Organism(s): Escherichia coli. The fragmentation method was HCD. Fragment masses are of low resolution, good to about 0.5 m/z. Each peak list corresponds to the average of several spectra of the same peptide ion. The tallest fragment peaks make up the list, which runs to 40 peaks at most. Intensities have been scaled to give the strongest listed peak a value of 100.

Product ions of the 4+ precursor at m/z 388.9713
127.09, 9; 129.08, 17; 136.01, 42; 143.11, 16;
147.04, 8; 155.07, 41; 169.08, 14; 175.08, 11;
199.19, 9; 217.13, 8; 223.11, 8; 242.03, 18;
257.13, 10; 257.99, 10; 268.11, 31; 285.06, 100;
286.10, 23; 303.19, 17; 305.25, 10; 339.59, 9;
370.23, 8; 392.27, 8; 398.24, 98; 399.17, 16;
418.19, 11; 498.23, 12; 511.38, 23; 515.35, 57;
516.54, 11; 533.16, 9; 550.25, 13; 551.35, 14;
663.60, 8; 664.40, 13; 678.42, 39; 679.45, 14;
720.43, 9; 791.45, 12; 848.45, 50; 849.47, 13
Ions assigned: y(1) at 147.04, y(2) at 303.19, y(3) at 418.19, y(4) at 515.35, y(5) at 678.42, y(6) at 791.45, y(7) at 848.45, b(2) at 285.06, b(2)++ at 143.11, b(3) at 398.24, b(4) at 511.38, y(1)-H2O at 129.08, y(4)-NH3 at 498.23, a(2) at 257.13, a(3) at 370.23, imm(Y) at 136.01, b(3) iso1 at 399.17, y(4) iso1 at 516.54, y(5) iso1 at 679.45, y(7) iso1 at 849.47
Candidate peptides:
#1 FHILPPGIYPDRK (0.99)
Modified residues: none
Chemical formula: C75H113N19O17
Matched intensity: 68%
Backbone bonds with an ion: 10 of 12
Order not shown by the fragments: F1-H2